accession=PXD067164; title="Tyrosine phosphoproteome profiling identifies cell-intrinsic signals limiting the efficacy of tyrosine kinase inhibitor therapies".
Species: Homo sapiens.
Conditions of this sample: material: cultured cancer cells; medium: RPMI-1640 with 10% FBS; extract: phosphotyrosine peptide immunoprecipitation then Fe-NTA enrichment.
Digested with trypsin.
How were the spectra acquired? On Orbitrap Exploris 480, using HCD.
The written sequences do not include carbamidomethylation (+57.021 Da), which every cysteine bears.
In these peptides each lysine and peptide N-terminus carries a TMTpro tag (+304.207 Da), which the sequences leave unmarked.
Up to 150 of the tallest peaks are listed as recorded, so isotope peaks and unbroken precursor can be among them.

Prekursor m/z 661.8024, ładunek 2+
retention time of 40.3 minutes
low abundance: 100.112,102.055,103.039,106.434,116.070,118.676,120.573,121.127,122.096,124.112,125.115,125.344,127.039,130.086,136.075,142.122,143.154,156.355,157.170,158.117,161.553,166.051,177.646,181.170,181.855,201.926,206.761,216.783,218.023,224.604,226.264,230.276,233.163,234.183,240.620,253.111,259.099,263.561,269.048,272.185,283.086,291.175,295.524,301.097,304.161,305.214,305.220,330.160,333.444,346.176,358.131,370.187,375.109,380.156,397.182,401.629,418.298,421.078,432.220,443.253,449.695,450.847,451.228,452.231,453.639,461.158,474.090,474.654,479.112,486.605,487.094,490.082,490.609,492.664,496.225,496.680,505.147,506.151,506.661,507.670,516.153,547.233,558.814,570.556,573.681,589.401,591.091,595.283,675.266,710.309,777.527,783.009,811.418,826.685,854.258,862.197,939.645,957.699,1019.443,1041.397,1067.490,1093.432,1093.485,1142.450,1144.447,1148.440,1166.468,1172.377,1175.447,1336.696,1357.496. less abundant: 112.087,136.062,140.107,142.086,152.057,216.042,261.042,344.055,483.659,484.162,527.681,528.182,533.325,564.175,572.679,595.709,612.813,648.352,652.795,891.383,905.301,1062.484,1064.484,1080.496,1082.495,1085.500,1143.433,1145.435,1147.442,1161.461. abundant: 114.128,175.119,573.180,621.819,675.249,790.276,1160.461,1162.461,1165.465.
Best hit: LDDY(+79.97)QER (prob. 99%)
Modified residues: phosphorylation on Y4 | Chemical formula: C47[13C]7H85N12[15N]2O22P | Explained intensity: 22% | Order taken from the database: none
Assignments:
175.119 → y1
675.249 → y4
790.276 → y5
648.352 → b3
905.301 → y6
216.042 → Y(ph) immonium
652.795 → p-H2O++
533.325 → b2
612.813 → p-H3PO4++
112.087 → R-NH3 immonium
891.383 → b4
1019.443 → b5
418.298 → b1
304.161 → y2
432.220 → y3
305.214 → whole tag
474.090 → int. DDY(+79.97)
102.055 → E immonium
136.075 → Y immonium